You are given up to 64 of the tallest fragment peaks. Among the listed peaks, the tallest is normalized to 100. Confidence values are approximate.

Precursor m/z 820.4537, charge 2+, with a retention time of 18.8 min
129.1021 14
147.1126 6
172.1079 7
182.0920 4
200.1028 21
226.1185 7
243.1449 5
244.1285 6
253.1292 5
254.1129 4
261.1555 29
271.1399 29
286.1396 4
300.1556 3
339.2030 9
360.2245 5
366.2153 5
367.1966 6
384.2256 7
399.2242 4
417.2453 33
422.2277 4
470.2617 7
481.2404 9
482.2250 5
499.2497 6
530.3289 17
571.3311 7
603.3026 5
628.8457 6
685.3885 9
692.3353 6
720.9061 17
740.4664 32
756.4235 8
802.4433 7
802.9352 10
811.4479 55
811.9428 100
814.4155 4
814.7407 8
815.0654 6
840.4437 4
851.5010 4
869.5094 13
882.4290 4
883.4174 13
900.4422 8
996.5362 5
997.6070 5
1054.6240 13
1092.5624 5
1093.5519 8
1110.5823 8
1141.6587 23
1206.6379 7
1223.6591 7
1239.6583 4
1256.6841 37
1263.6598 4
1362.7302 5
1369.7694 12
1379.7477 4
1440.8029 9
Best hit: QAAIDSGKEPIIGVNK (99%)
PTMs: none
Chemical formula: C71H122N20O24
Theoretical neutral mass: 1638.8941 Da
Error: -0.8 ppm
Explained intensity: 88%
Bond coverage: 14 of 15
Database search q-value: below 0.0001
Precursor neutral mass: 1638.893 Da
Ion assignments:
129.1021: y(1)-H2O
147.1126: y(1)
172.1079: a(2)
182.0920: b(2)-H2O
200.1028: b(2)
243.1449: a(3)
244.1285: y(2)-NH3
253.1292: b(3)-H2O
254.1129: b(3)-NH3
261.1555: y(2)
271.1399: b(3)
300.1556: internal AID
360.2245: y(3)
366.2153: b(4)-H2O
367.1966: b(4)-NH3
384.2256: b(4)
417.2453: y(4)
481.2404: b(5)-H2O
482.2250: b(5)-NH3
499.2497: b(5)
530.3289: y(5)
571.3311: y(11)^2
628.8457: y(12)^2
685.3885: y(13)^2
720.9061: y(14)^2
740.4664: y(7)
756.4235: y(15)^2
811.4479: prec-H2O^2
811.9428: prec-NH3^2
851.5010: y(8)-H2O
869.5094: y(8)
882.4290: b(9)-H2O
883.4174: b(9)-NH3
900.4422: b(9)
997.6070: y(9)
1054.6240: y(10)
1092.5624: b(11)-H2O
1093.5519: b(11)-NH3
1110.5823: b(11)
1141.6587: y(11)
1206.6379: b(12)-NH3
1223.6591: b(12)
1239.6583: y(12)-NH3
1256.6841: y(12)
1263.6598: b(13)-NH3
1362.7302: b(14)-NH3
1369.7694: y(13)
1379.7477: b(14)
1440.8029: y(14)

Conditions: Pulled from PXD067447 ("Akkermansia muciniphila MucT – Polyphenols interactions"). The specimen is from Akkermansia muciniphila ATCC BAA-835. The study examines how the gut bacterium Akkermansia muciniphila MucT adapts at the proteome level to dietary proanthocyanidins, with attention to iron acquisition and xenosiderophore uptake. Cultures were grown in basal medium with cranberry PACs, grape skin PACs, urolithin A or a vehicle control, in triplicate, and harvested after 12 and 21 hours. Peptides were produced with trypsin as the protease. Spectra were acquired by HCD fragmentation; the instrument was Orbitrap Exploris 480.